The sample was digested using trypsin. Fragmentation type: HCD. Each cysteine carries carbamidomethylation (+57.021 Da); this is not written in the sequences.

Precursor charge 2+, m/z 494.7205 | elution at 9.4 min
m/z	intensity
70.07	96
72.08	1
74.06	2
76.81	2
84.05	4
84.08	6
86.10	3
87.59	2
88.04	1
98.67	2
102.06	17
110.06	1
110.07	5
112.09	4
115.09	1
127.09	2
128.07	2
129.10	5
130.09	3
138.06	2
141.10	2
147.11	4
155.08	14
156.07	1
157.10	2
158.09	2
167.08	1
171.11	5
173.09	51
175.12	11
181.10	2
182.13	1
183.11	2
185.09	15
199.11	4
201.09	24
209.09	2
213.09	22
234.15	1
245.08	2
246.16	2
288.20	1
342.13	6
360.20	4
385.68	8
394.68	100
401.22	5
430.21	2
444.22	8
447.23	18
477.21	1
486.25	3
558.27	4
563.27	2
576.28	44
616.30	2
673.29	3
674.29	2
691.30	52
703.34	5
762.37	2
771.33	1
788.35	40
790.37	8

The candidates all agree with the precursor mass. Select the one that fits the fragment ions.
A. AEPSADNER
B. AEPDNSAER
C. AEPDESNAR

C, namely AEPDESNAR. Matched b and y ions per candidate: 5 for A, 6 for B and 9 for C.

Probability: 99%
Peak identities: 70.07 = imm. P | 84.05 = imm. E-H2O | 88.04 = imm. D | 102.06 = imm. E | 112.09 = imm. R-NH3 | 158.09 = y1-NH3 | 173.09 = a2 | 175.12 = y1 | 185.09 = PD-CO internal | 201.09 = b2 | 213.09 = PD internal | 245.08 = DE internal | 246.16 = y2 | 342.13 = EPD internal | 360.20 = y3 | 385.68 = y7-H2O^2 | 394.68 = y7^2 | 430.21 = y4-NH3 | 447.23 = y4 | 558.27 = y5-H2O | 576.28 = y5 | 673.29 = y6-H2O | 691.30 = y6 | 771.33 = y7-NH3 | 788.35 = y7
Likely co-fragmented peptide: TPSSSQPER, 2+, precursor 494.74. Ions: 199.11 = b2 | 401.22 = y3 | 616.30 = y5 | 703.34 = y6 | 790.37 = y7